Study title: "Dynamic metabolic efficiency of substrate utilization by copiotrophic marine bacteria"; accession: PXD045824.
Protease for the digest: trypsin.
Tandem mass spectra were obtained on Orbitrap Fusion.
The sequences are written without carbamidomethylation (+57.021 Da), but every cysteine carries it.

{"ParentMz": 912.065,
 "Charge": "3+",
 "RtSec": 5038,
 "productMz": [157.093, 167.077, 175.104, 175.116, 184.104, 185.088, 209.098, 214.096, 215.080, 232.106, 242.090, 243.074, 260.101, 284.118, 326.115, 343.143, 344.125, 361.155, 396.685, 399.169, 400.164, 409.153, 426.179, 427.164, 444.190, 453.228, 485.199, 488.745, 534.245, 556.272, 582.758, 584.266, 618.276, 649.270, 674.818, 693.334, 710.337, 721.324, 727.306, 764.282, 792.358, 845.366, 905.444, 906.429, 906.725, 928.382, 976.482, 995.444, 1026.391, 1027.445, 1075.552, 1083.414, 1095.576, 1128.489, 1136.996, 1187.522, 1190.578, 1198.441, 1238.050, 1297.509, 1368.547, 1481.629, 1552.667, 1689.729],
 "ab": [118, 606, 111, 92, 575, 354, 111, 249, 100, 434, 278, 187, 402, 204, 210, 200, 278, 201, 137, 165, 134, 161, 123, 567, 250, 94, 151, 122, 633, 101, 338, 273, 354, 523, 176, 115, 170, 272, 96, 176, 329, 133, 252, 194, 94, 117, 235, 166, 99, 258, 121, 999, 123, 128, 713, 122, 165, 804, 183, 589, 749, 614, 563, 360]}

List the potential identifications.
QMTTPADSNVHALAVDGDFDDCQAR (99%)

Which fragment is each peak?
343.143  b3-H2O
344.125  b3-NH3
361.155  b3
444.190  b4-H2O
485.199  internal-PADSN
534.245  y4
582.758  b11-H2O++
584.266  internal-PADSNV
618.276  b12-H2O++
649.270  y5
674.818  b13-H2O++
710.337  b14-H2O++
727.306  b7-H2O
845.366  y15++
928.382  b9-H2O
995.444  y18++
1026.391  y8
1027.445  b10-H2O
1083.414  y9
1128.489  y21-NH3++
1136.996  y21++
1187.522  y22++
1198.441  y10
1238.050  y23++
1297.509  y11
1368.547  y12
1481.629  y13
1552.667  y14
1689.729  y15

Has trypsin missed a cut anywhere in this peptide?
No site was missed.

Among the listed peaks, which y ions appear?
y4, y5, y8, y9, y10, y11, y12, y13, y14, y15, y18, y21, y22 and y23.

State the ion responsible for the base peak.
The ion at m/z 1083.414 is y9, corresponding to the last 9 residues (GDFDDCQAR), charge 1+.

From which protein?
Threonine synthase (thrC, Q5LNY2, Ruegeria pomeroyi), residues 176 to 200.